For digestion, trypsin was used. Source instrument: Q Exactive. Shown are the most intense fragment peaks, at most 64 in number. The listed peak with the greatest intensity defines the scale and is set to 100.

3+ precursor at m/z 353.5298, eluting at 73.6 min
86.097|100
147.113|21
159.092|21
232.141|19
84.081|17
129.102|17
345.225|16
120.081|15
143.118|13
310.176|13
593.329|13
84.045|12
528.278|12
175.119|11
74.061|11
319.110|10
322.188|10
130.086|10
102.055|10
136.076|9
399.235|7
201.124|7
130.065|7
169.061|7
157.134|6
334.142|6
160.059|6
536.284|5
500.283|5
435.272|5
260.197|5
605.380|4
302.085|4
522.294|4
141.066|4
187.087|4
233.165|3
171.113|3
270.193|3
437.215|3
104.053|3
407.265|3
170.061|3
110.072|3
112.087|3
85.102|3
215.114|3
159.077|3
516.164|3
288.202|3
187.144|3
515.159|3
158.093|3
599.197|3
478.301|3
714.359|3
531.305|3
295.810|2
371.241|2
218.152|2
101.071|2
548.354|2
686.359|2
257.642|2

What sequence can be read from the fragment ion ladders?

Precursor m/z 353.5298, charge 3+, neutral mass 1057.568 Da.

From a start of water plus a proton (19.018), the y ions read from the C-terminal end:
y1 175.119: +156.101 = R
y2 232.141: +57.022 = G
y3 345.225: +113.084 = L/I
y4 531.305: +186.080 = W
Taking the last y ion from MH+ leaves 527.27 = a gap, left open

The b series is read from the N-terminus and starts from a proton (1.007):
b2 270.193: +269.186 = possibly L/I + R
b3 399.235: +129.042 = E
b4 528.278: +129.043 = E
b5 714.359: +186.081 = W
Final b -> MH+ less water: 326.21 = a gap, left open

From these steps alone: [269.186 Da]EEWLGR. Each L may be isoleucine.

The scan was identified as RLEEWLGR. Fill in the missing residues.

269.186 Da is RL, whose residues add up to 269.185.
The whole peptide comes to 1057.567 Da, against 1057.568 measured.

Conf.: 0.99
Assigned peaks:
immonium E-18 84.045
immonium L/I 86.097
immonium E 102.055
immonium R-17 112.087
y1-17 158.093
immonium W 159.092
y1 175.119
y2-17 215.114
y2 232.141
y4-17^2 257.642
b2 270.193
y3 345.225
a3 371.241
b3 399.235
a4 500.283
b4 528.278
y4 531.305
a5 686.359
b5 714.359